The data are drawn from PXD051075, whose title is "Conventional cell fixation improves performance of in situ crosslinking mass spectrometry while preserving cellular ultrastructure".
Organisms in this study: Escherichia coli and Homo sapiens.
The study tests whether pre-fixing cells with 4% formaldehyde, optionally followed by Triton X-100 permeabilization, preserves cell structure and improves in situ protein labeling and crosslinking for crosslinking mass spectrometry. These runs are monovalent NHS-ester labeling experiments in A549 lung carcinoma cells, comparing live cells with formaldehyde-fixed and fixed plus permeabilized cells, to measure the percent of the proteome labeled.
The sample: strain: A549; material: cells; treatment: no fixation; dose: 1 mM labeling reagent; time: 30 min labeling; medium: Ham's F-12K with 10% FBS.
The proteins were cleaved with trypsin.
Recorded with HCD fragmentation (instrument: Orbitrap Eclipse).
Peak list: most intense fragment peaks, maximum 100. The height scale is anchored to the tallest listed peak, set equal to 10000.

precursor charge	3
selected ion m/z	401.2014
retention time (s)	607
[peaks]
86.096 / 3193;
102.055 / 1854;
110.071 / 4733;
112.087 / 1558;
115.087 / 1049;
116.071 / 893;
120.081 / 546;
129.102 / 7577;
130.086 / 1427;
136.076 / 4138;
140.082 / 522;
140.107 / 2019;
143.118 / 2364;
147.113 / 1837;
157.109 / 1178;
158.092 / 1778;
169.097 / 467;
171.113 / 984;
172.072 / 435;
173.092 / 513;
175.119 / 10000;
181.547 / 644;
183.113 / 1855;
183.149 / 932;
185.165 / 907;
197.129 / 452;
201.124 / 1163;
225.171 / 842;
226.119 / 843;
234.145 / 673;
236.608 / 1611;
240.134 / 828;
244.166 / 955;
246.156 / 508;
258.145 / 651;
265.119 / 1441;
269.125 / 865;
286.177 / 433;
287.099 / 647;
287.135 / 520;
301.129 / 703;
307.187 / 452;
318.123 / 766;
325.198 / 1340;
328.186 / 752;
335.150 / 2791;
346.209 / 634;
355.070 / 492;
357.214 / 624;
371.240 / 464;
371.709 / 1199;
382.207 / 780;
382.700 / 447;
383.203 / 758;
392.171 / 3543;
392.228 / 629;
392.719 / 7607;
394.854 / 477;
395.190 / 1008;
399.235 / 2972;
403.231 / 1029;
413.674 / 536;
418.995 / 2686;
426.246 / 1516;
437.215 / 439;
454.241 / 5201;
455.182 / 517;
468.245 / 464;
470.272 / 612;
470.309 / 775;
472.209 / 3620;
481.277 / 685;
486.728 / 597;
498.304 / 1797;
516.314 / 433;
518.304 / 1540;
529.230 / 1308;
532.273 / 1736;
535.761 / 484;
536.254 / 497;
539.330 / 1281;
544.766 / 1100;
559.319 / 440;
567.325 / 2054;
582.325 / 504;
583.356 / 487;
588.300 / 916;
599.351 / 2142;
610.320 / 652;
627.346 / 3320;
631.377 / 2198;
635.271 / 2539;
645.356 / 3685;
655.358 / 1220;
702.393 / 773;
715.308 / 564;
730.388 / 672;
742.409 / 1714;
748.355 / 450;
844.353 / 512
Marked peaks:
m/z 175.12: y_1
m/z 335.15: y_2
m/z 472.21: y_3
m/z 236.61: y_3++
m/z 635.27: y_4
m/z 748.36: y_5
m/z 325.20: b_3
m/z 454.24: b_4
m/z 567.33: b_5
m/z 730.39: b_6
m/z 157.11: y_1-H2O
m/z 158.09: y_1-NH3
m/z 318.12: y_2-NH3
m/z 455.18: y_3-NH3
m/z 307.19: b_3-H2O
m/z 437.22: b_4-NH3
m/z 426.25: a_4
m/z 539.33: a_5
m/z 702.39: a_6
m/z 86.10: immonium L/I
m/z 102.06: immonium E
m/z 110.07: immonium H
m/z 112.09: immonium R-NH3
m/z 136.08: immonium Y
Match: RPAEIYHC[Carbamidomethyl]R [99%]
Mods: carbamidomethylation on C8; Chemical formula: C51H80N18O14S; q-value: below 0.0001; Protein match: Large ribosomal subunit protein uL22m (MRPL22, Q9NWU5)